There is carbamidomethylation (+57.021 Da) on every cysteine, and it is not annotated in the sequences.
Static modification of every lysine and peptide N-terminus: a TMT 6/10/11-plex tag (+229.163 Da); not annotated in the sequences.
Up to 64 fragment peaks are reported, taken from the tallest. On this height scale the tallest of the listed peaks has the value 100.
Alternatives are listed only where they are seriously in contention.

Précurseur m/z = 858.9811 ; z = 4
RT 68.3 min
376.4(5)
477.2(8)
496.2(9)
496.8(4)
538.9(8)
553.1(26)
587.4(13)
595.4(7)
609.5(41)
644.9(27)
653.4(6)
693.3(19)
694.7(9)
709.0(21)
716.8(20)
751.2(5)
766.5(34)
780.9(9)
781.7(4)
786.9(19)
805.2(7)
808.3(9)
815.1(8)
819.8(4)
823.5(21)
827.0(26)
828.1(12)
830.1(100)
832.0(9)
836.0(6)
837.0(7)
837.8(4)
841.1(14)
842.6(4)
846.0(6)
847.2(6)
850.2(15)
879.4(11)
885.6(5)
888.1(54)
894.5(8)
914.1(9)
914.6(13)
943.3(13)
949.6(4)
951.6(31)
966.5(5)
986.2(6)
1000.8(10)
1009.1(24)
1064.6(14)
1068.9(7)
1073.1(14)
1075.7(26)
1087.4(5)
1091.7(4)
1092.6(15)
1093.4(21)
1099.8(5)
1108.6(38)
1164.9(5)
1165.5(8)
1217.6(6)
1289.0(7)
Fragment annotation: 376.4: y1; 477.2: y2; 496.2: b4^2; 553.1: b5^2; 587.4: b1; 609.5: b6^2; 644.9: b7^2; 693.3: y4; 709.0: b8^2; 716.8: y9^2; 766.5: b9^2; 786.9: b14^3; 808.3: y5; 823.5: b10^2; 830.1: y11^2; 879.4: y6; 885.6: y12-H2O^2; 888.1: b11^2; 894.5: y12^2; 943.3: b19^3 or y13-NH3^2; 949.6: y21^3; 951.6: y13^2; 1009.1: y14^2; 1073.1: y15^2; 1075.7: y8; 1108.6: y16^2; 1217.6: b6; 1289.0: b7
Best hit: KP(+15.99)YQLIAQDNEPEKPVADSETK
Estimated confidence: 0.70

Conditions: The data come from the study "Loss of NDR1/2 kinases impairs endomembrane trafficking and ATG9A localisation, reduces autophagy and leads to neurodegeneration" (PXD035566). The sample originates from Mus musculus. Conditions of this sample: strain: C57BL/6J background; material: hippocampus; time: postnatal day 20; extract: total proteome (phospho-enrichment flow-through), high-pH reversed-phase fraction; tmt mix: 5 control and 5 Ndr1/2 double knockout hippocampi; fraction: high-pH fraction 4. Digestion enzyme: trypsin. Peptides were fragmented with CID and the spectra were recorded on Orbitrap Eclipse. Fragment tolerance: 0.5 m/z.